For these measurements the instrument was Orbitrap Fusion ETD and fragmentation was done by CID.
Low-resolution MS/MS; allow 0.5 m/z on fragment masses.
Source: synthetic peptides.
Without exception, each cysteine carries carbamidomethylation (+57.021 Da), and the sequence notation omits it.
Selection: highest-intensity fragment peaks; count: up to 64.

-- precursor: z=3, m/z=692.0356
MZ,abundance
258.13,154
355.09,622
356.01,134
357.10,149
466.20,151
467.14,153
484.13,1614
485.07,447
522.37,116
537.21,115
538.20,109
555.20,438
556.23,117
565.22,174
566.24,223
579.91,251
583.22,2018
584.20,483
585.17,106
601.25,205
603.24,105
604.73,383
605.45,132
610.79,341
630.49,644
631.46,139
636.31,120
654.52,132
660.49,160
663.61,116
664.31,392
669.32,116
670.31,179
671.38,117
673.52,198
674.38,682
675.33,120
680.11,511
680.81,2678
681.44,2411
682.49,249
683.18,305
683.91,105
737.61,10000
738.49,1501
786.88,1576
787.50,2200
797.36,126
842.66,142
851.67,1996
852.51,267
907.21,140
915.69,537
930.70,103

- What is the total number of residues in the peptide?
  Residue count: 18.

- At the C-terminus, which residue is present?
  Lysine (K)

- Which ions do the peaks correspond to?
  579.91 [y10++]; 630.49 [y11++]; 680.81 [y12++]; 737.61 [y13++]; 786.88 [y14++]; 851.67 [y15++]; 915.69 [y16++]; 610.79 [y16+++]; 601.25 [b5+]; 355.09 [b3-H2O+]; 484.13 [b4-H2O+]; 583.22 [b5-H2O+]; 356.01 [b3-H2O+ 13C]

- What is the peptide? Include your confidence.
  EDQEVITTDFGQVVLRPK
Probability: 99%

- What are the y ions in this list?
  y10, y11, y12, y13, y14, y15 and y16.